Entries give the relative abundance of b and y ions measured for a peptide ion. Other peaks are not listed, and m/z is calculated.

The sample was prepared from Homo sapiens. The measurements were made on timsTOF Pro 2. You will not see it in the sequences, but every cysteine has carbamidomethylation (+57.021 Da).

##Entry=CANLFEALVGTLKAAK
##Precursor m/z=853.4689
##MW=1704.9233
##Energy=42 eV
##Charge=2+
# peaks
[459.2020]=1.000 b4
[1247.7358]=0.632 y12
[289.1870]=0.552 y3
[530.3661]=0.419 y5
[346.1180]=0.394 b3
[631.4138]=0.343 y6
[900.5877]=0.343 y9
[1075.5240]=0.339 b10
[1100.6674]=0.325 y11
[1360.8198]=0.307 y13
[787.5036]=0.292 y8
[971.6248]=0.285 y10
[232.0750]=0.281 b2
[688.4352]=0.271 y7
[1018.5026]=0.249 b9
[606.2704]=0.220 b5
[1559.8251]=0.213 b15
[919.4342]=0.206 b8
[806.3502]=0.162 b7
[735.3130]=0.148 b6
[417.2820]=0.101 y4
[1488.7880]=0.040 b14

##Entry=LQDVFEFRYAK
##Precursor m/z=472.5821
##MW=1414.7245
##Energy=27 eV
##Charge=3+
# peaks
[537.3143]=1.000 y4
[342.6950]=0.805 y5(2+)
[480.7505]=0.733 y7(2+)
[587.7982]=0.656 y9(2+)
[684.3828]=0.651 y5
[960.4938]=0.615 y7
[530.2847]=0.584 y8(2+)
[357.1768]=0.543 b3
[813.4254]=0.523 y6
[242.1499]=0.482 b2
[651.8275]=0.446 y10(2+)
[1174.5891]=0.318 y9
[1059.5621]=0.282 y8
[407.2163]=0.092 y6(2+)

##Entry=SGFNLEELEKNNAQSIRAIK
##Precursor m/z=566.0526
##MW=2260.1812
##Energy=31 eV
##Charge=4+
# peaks
[500.7986]=1.000 y9(2+)
[871.9734]=0.840 y15(2+)
[686.3888]=0.764 y12(2+)
[928.5154]=0.665 y16(2+)
[244.1712]=0.623 y4(2+)
[344.2292]=0.623 y6(2+)
[742.9308]=0.566 y13(2+)
[331.2340]=0.542 y3
[807.4521]=0.490 y14(2+)
[406.1721]=0.467 b4
[557.8200]=0.467 y10(2+)
[648.2988]=0.458 b6
[292.1292]=0.448 b3
[985.5369]=0.448 y17(2+)
[408.2585]=0.429 y7(2+)
[621.8675]=0.429 y11(2+)
[815.5098]=0.410 y7
[890.4254]=0.396 b8
[1114.6327]=0.335 y10
[687.4512]=0.321 y6
[600.4191]=0.297 y5
[487.3351]=0.255 y4
[1371.7703]=0.245 y12
[886.5469]=0.231 y8
[519.2562]=0.208 b5
[1000.5898]=0.198 y9

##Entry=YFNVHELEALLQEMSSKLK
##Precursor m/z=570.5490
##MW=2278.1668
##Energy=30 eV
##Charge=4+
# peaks
[475.3239]=1.000 y4
[693.3964]=0.867 y6
[425.1819]=0.844 b3
[562.3559]=0.766 y5
[532.2944]=0.586 y9(2+)
[822.4390]=0.531 y7
[1103.5156]=0.508 b9
[903.4359]=0.227 b7

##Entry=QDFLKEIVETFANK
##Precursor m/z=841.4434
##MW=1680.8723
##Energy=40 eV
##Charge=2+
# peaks
[391.1612]=1.000 b3
[1178.6416]=0.680 y10
[921.5040]=0.640 y8
[973.5353]=0.605 b8
[808.4199]=0.592 y7
[709.3515]=0.538 y6
[332.1928]=0.524 y3
[761.3828]=0.517 b6
[1050.5466]=0.517 y9
[874.4669]=0.490 b7
[479.2613]=0.469 y4
[504.2453]=0.408 b4
[1291.7256]=0.381 y11
[1203.6256]=0.306 b10
[580.3090]=0.265 y5
[632.3402]=0.143 b5